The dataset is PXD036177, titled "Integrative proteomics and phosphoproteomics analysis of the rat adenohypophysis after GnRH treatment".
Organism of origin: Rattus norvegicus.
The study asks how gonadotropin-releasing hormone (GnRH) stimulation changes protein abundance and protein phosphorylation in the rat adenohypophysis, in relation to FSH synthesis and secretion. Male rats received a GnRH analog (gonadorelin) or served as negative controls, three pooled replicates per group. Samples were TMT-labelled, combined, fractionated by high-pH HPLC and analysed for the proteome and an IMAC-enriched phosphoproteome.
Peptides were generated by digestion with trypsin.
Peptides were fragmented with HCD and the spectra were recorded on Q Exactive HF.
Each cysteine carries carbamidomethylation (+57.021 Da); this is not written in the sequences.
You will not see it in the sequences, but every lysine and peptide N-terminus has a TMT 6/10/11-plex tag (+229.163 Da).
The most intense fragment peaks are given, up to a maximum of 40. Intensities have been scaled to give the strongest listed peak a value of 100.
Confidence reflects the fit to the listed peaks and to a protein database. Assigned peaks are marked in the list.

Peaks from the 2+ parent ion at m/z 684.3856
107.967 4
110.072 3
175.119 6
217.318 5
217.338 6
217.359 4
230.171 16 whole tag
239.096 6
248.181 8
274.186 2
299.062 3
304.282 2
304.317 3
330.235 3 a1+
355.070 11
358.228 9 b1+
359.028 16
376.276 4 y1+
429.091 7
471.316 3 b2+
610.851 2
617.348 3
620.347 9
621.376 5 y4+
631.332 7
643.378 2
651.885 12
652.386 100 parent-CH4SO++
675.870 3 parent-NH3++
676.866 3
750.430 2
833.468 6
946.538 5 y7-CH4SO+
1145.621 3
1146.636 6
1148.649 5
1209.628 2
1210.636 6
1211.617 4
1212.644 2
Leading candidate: QLM(ox)EGSTK
Est. probability: 90%
Modifications: oxidation on M3
Calculated monoisotopic mass: 1366.7532 Da
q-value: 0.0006
Observed mass: 1366.757 Da
Order not fixed by the main ion series: M3-E4, G5-T7